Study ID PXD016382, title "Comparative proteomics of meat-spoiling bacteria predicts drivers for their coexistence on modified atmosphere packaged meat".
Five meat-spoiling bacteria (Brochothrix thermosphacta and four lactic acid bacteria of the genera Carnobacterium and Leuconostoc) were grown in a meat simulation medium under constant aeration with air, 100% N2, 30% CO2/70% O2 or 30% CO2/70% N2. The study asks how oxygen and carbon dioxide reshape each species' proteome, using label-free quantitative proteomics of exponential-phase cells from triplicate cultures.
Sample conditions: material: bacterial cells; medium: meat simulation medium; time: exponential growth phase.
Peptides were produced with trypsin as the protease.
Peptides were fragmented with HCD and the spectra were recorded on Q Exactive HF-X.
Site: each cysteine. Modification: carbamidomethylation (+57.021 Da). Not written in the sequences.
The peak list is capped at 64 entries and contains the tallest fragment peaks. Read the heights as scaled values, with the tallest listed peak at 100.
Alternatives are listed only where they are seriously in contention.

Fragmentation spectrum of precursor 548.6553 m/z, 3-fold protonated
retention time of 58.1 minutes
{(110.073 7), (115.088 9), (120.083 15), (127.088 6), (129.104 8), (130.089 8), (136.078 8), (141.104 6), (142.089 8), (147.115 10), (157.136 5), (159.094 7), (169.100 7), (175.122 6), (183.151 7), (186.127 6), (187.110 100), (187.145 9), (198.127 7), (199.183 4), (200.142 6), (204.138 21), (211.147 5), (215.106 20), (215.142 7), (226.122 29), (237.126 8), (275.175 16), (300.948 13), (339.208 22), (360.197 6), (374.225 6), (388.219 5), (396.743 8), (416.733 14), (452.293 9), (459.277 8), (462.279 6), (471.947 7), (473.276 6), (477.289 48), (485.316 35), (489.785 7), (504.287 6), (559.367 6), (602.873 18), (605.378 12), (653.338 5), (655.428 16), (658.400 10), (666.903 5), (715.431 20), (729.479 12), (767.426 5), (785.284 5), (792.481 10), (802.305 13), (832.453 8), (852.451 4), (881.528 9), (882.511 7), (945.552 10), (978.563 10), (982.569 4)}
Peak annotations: none made
Best match: no reliable match
Neutral mass: 1642.944 Da